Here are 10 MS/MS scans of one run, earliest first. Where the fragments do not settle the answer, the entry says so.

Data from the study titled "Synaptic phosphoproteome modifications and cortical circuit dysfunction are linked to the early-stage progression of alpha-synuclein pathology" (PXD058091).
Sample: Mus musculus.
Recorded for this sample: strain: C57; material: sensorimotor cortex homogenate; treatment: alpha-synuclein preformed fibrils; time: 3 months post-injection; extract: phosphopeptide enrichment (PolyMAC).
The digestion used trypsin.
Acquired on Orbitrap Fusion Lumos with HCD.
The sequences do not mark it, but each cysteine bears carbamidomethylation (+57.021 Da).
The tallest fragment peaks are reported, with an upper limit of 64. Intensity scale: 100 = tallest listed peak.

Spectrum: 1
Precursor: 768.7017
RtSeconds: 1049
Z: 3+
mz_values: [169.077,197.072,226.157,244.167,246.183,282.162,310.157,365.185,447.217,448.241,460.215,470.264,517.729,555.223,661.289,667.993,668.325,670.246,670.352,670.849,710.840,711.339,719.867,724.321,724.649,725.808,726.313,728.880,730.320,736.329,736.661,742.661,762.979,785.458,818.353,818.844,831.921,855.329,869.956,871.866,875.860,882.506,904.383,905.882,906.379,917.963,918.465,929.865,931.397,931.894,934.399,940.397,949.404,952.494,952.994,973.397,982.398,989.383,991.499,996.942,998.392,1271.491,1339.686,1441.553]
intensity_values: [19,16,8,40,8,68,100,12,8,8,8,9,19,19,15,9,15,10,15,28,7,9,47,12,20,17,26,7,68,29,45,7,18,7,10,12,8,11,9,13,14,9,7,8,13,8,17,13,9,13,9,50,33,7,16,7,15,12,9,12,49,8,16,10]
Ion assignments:
  246.183 y2
  785.458 y7
  882.506 y8
  1339.686 y13
  670.352 y13²⁺
  719.867 y14²⁺
  667.993 y19³⁺
  952.494 y9-NH3
  668.325 y19³⁺+i
Likeliest peptide: SSQPS[+79.9663]PTTVPASDSPPAKQDVK, 0.50 or another sequence or form, 0.50

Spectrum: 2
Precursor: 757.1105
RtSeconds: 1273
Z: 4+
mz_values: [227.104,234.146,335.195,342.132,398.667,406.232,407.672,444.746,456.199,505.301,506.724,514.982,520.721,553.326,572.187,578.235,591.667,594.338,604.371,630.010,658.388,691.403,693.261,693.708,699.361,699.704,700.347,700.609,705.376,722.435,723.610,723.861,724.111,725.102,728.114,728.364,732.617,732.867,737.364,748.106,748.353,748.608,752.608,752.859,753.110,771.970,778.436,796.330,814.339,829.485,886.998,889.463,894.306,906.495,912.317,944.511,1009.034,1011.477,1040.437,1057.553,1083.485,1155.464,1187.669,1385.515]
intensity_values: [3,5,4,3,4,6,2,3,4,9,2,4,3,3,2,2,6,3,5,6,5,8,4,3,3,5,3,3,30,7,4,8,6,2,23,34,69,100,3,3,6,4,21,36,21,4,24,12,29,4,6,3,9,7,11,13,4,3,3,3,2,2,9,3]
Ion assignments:
  234.146 y2
  335.195 y3
  406.232 y4
  505.301 y5
  604.371 y6
  691.403 y7
  778.436 y8
  906.495 y9
  1187.669 y12
  594.338 y12²⁺
  658.388 y13²⁺
  722.435 y14²⁺
  771.970 y15²⁺
  514.982 y15³⁺
  829.485 y16²⁺
  553.326 y16³⁺
  886.998 y17²⁺
  591.667 y17³⁺
  944.511 y18²⁺
  630.010 y18³⁺
  1009.034 y19²⁺
  1057.553 y20²⁺
  705.376 y20³⁺
  912.317 b7
  889.463 y9-NH3
  444.746 y9-H2O²⁺
  814.339 b7-H3PO4
  894.306 b7-H2O
  407.672 b7-H3PO4²⁺
  456.199 b8-H3PO4²⁺
  1040.437 b9-H3PO4
  520.721 b9-H3PO4²⁺
  1155.464 b10-H3PO4
  578.235 b10-H3PO4²⁺
  1385.515 b12-H3PO4
  693.261 b12-H3PO4²⁺
  1011.477 b18-H3PO4²⁺
  732.617 precursor-H3PO4⁴⁺
  752.608 precursor-H2O⁴⁺
  752.859 precursor-NH3⁴⁺
  227.104 internal PE
  342.132 internal DPE
  572.187 internal PEDDD
  732.867 precursor-H3PO4⁴⁺+i
  753.110 precursor-NH3⁴⁺+i
Likeliest peptide: ES[+79.9663]RQESDPEDDDVKKPALQSSVVATSK, 0.75 or ESRQES[+79.9663]DPEDDDVKKPALQSSVVATSK, 0.25
Positional isomers that this scan does not fully resolve.

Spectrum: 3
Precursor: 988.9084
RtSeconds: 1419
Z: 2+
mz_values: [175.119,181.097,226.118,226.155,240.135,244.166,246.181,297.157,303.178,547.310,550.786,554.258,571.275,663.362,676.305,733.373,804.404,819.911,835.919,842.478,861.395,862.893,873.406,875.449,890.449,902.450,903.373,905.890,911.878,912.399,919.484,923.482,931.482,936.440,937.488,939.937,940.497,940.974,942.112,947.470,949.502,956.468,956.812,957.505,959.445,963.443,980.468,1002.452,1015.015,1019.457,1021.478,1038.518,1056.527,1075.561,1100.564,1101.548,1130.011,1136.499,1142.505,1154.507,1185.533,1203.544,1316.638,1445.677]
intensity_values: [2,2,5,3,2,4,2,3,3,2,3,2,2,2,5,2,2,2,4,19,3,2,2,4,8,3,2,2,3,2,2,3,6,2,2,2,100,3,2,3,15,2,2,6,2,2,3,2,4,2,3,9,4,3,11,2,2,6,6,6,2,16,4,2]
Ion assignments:
  175.119 y1
  303.178 y3
  861.395 y11
  1019.457 y13
  1203.544 y15
  1316.638 y16
  1185.533 y15-H2O
  676.305 b7-H3PO4
  939.937 precursor-H3PO4²⁺
Likeliest peptide: AYSGS[+79.9663]DLPSGTGSGGGGADGAR, 0.55 or AYS[+79.9663]GSDLPSGTGSGGGGADGAR, 0.30 or another sequence or form, 0.15
Positional isomers that this scan does not fully resolve.

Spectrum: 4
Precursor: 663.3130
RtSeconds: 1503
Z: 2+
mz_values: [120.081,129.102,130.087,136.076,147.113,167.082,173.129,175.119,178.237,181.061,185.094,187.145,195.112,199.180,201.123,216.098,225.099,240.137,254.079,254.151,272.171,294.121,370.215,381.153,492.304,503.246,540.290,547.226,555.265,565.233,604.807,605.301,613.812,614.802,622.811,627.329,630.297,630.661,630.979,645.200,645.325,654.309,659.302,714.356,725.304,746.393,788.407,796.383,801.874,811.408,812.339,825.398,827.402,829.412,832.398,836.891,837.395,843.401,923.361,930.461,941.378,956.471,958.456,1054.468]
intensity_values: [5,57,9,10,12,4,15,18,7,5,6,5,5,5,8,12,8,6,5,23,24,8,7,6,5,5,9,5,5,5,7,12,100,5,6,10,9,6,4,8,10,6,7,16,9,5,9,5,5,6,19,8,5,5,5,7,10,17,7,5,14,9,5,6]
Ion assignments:
  175.119 y1
  272.171 y2
  725.304 y7
  812.339 y8
  941.378 y9
  1054.468 y10
  540.290 y6-H3PO4
  627.329 y7-H3PO4
  714.356 y8-H3PO4
  843.401 y9-H3PO4
  923.361 y9-H2O
  254.151 b3-H2O
  956.471 b11-H3PO4
  654.309 precursor-H2O²⁺
Likeliest peptide: ASLLESSAAGS[+79.9663]PR, 0.95
Modifications: phosphorylation on S11
Elemental formula: C51H89N16O23P

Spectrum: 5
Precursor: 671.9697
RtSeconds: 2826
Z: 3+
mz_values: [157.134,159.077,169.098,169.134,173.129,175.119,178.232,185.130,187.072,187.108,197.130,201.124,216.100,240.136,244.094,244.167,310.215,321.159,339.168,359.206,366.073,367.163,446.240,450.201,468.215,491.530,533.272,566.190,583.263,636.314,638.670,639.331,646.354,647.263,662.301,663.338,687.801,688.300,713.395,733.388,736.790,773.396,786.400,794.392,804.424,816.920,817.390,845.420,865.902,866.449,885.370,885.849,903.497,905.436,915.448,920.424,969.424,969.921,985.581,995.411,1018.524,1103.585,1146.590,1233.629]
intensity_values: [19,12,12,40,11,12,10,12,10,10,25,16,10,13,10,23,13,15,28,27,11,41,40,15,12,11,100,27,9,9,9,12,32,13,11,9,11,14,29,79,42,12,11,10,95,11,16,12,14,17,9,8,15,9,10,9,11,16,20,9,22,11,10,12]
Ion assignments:
  175.119 y1
  359.206 y3
  446.240 y4
  533.272 y5
  646.354 y6
  733.388 y7
  804.424 y8
  903.497 y9
  1018.524 y10
  1146.590 y11
  1233.629 y12
  366.073 b3
  566.190 b5
  367.163 b4-H3PO4
  468.215 b5-H3PO4
  159.077 internal AS
  169.098 internal SV-H2O
  173.129 internal VT-CO
  187.108 internal SV
  201.124 internal VT
  216.100 internal SQ
  244.094 internal QD
Likeliest peptide: [-17.0265]-QS[+79.9663]SVTSQSQDVASLSSPSR, 0.55 or [-17.0265]-QSS[+79.9663]VTSQSQDVASLSSPSR, 0.40
Positional isomers that this scan does not fully resolve.

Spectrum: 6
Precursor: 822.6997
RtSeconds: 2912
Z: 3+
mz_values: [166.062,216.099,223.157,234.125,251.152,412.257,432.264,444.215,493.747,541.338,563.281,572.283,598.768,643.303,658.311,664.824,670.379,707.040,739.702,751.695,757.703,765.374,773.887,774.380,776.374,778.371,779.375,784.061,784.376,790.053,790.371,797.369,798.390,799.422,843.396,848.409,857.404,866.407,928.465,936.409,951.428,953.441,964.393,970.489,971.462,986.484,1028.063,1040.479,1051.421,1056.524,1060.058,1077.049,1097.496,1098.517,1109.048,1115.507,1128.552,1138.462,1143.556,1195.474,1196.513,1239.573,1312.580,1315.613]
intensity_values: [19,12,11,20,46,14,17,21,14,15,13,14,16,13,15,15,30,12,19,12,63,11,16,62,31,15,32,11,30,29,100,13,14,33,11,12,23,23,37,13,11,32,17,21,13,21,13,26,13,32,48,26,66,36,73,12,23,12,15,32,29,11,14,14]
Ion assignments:
  432.264 y3
  964.393 y7
  1051.421 y8
  1138.462 y9
  1195.474 y10
  541.338 b5
  670.379 b6
  799.422 b7
  928.465 b8
  1056.524 b9
  1143.556 b10
  572.283 b10²⁺
  664.824 b12²⁺
  779.375 y6-H3PO4
  866.407 y7-H3PO4
  953.441 y8-H3PO4
  1040.479 y9-H3PO4
  1097.496 y10-H3PO4
  1312.580 y12-H3PO4
  563.281 b10-H2O²⁺
  790.053 precursor-H3PO4³⁺
Likeliest peptide: KVAELEEEQSQGSSSYS[+79.9663]DWVK, 0.95
Modifications: phosphorylation on S17
Elemental formula: C102H157N26O43P

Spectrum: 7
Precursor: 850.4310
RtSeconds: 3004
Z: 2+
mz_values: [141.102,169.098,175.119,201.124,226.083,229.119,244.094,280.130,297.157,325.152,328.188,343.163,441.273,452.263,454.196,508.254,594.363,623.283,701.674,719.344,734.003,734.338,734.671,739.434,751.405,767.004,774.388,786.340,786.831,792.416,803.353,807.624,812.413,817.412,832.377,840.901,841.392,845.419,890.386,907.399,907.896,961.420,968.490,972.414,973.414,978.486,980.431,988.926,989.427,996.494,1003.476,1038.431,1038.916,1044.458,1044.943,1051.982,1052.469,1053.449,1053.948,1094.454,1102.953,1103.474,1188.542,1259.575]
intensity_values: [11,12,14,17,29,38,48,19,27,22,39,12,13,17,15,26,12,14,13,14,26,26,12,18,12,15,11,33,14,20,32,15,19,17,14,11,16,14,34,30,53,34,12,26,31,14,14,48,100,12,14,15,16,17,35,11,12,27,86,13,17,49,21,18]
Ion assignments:
  452.263 y4
  803.353 y7
  890.386 y8
  961.420 y9
  1188.542 y11
  1259.575 y12
  229.119 b2
  328.188 b3
  441.273 b4
  739.434 b7
  201.124 a2
Likeliest peptide: DLVLANLASPSS[+79.9663]PAHK, 0.70 or DLVLANLASPS[+79.9663]SPAHK, 0.25 or DLVLANLAS[+79.9663]PSSPAHK, 0.05
Positional isomers that this scan does not fully resolve.

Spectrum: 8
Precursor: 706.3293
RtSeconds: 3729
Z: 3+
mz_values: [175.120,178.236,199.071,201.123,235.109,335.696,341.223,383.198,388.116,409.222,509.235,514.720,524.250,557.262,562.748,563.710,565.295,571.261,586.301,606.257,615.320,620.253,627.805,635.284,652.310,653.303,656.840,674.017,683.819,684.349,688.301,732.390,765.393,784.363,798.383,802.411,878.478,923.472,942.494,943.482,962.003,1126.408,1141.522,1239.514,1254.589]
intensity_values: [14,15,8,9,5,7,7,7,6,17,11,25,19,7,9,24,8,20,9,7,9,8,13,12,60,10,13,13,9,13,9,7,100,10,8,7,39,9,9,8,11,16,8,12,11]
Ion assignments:
  175.120 y1
  409.222 y3
  524.250 y4
  652.310 y5
  765.393 y6
  383.198 y6²⁺
  878.478 y7
  586.301 b6
  1126.408 b10
  563.710 b10²⁺
  620.253 b11²⁺
  635.284 y5-NH3
  784.363 b8-H3PO4
  514.720 b10-H3PO4²⁺
  1141.522 b11-H3PO4
  571.261 b11-H3PO4²⁺
  1254.589 b12-H3PO4
  627.805 b12-H3PO4²⁺
  684.349 b13-H3PO4²⁺
  235.109 internal FS
Likeliest peptide: GGSKQQS[+79.9663]EEDLLLQDFSR, 0.95 or GGS[+79.9663]KQQSEEDLLLQDFSR, 0.05
Positional isomers that this scan does not fully resolve.
Modifications: phosphorylation on S7
Elemental formula: C85H138N25O36P

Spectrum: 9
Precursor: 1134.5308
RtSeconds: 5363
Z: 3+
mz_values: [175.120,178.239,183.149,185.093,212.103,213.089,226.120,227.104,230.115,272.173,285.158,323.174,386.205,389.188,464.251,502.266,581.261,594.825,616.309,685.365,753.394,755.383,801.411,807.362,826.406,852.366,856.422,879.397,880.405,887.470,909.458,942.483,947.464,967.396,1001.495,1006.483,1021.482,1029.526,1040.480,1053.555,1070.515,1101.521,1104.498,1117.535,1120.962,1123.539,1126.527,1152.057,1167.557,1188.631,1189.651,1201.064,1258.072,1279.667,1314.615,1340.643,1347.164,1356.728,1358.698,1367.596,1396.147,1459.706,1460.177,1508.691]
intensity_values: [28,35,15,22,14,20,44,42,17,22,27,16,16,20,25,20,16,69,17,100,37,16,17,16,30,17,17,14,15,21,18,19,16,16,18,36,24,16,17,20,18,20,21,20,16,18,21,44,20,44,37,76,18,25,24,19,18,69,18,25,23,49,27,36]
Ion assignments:
  175.120 y1
  685.365 y6
  852.366 y7
  967.396 y8
  1021.482 y17²⁺
  1201.064 y20²⁺
  1258.072 y21²⁺
  1314.615 y22²⁺
  1396.147 y23²⁺
  1460.177 y24²⁺
  1508.691 y25²⁺
  285.158 b3
  386.205 b4
  887.470 b8
  1001.495 b9
  1152.057 y20-H3PO4²⁺
  1347.164 y23-H3PO4²⁺
  1459.706 y25-H3PO4²⁺
  323.174 internal PPQ
  389.188 internal PQY
  502.266 internal PQYL
  616.309 internal PQYLN
Likeliest peptide: GVQTPQYLNPFDEPETFVMIKDS[+79.9663]PPQSTR, 0.90
Modifications: phosphorylation on S23
Elemental formula: C148H226N37O51PS

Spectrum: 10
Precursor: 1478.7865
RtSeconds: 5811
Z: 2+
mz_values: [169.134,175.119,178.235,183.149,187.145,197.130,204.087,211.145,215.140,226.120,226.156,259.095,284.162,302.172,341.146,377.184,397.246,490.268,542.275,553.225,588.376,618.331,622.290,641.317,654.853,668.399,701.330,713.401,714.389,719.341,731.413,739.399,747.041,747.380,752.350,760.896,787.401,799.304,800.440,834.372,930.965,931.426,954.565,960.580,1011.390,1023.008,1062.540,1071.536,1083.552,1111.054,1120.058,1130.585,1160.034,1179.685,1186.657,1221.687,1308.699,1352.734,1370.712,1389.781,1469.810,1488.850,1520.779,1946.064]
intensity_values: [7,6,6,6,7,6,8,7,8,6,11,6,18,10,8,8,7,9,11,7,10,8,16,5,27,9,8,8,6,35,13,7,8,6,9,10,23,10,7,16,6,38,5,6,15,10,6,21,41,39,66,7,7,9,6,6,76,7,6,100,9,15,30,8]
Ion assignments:
  588.376 y5
  960.580 y9
  1221.687 y11
  1389.781 y13
  1488.850 y14
  1946.064 y19
  377.184 b3
  490.268 b4
  618.331 b5
  731.413 b6
  713.401 b6-H2O
  714.389 b6-NH3
  1469.810 b14-H3PO4
Likeliest peptide: TFQLQLLS[+79.9663]PSSSVVPAFNTGTITQVIK, 0.75 or TFQLQLLSPSSS[+79.9663]VVPAFNTGTITQVIK, 0.05 or TFQLQLLSPSS[+79.9663]SVVPAFNTGTITQVIK, 0.05 or another sequence or form, 0.15
Positional isomers that this scan does not fully resolve.